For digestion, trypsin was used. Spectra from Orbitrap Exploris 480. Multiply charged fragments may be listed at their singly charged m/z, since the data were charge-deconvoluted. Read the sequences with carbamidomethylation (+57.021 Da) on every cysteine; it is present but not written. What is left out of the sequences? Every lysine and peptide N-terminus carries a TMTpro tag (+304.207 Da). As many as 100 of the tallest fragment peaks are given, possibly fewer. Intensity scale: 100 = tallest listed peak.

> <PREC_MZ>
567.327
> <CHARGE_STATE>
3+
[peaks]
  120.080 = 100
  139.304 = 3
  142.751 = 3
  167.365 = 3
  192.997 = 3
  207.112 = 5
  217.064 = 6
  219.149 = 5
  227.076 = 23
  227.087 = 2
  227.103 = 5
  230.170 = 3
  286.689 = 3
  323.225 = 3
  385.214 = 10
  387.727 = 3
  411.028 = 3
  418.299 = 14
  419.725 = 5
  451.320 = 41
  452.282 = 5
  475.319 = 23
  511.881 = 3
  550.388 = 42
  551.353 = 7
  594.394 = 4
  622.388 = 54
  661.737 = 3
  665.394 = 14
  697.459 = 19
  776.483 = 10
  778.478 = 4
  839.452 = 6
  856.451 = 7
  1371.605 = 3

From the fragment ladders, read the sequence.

The precursor has m/z 567.327 and charge 3+, which gives a neutral mass of 1698.959 Da.

Stepping through the y ions from the C-terminus, beginning from water plus a proton (19.018):
y1 451.320: +432.302 = K(+304.21)
y2 550.388: +99.068 = V
y3 697.459: +147.071 = F
From the last y ion to the whole peptide (MH+): 1002.51 = an unresolved gap

b series from the N-terminal end, starting value H+ (1.007):
b1 418.299: +417.292 = L/I with the terminal +304.21
b2 475.319: +57.020 = G
b3 622.388: +147.069 = F
b5 856.451: +234.063 = a gap (could be M(+15.99) + S, in either order)

b 856.451 plus y 697.459 differs from the neutral mass plus two protons by 147.06 = F

Result: LGF(234.063 Da)FFVK, incomplete where a mass is shown. Mass does not tell L from I, so L stands for either.

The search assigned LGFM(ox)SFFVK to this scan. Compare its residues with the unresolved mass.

234.063 = M(ox)S (calculated 234.067)
Whole peptide: calculated 1698.966 Da, measured 1698.959.

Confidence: 99%
Fragment matches:
120.080 → immonium F
622.388 → b3
550.388 → y2
451.320 → y1
475.319 → b2
697.459 → y3
418.299 → b1
856.451 → b5
594.394 → a3